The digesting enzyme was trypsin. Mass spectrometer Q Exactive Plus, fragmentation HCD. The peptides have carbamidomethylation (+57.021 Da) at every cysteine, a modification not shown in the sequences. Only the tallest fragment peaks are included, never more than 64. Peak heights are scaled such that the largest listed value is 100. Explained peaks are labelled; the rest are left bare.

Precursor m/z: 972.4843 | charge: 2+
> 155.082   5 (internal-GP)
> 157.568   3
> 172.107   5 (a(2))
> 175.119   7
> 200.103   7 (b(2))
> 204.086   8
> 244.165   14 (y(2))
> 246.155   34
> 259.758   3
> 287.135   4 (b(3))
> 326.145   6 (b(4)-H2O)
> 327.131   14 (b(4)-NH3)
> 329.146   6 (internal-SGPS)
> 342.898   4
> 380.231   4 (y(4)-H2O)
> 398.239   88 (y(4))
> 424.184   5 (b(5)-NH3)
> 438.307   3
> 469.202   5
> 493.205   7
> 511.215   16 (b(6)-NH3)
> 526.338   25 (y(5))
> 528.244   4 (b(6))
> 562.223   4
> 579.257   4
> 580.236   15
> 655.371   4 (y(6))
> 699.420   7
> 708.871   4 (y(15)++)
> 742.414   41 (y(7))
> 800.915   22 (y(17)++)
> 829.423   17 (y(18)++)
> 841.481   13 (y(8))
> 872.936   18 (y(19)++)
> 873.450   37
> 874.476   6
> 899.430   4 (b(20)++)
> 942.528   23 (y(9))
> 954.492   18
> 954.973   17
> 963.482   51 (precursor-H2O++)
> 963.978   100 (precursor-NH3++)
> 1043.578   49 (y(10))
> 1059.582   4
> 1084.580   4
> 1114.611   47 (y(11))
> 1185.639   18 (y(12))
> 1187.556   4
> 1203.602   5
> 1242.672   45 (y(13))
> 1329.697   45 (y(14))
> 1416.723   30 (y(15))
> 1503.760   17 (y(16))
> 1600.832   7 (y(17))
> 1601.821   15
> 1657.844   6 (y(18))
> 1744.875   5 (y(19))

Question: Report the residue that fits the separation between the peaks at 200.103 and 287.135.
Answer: The two peaks differ by 87.032; this matches serine (S), residue mass 87.032.

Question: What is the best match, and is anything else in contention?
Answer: QASGPSSSGAATTVSEKPGPK
Confidence: high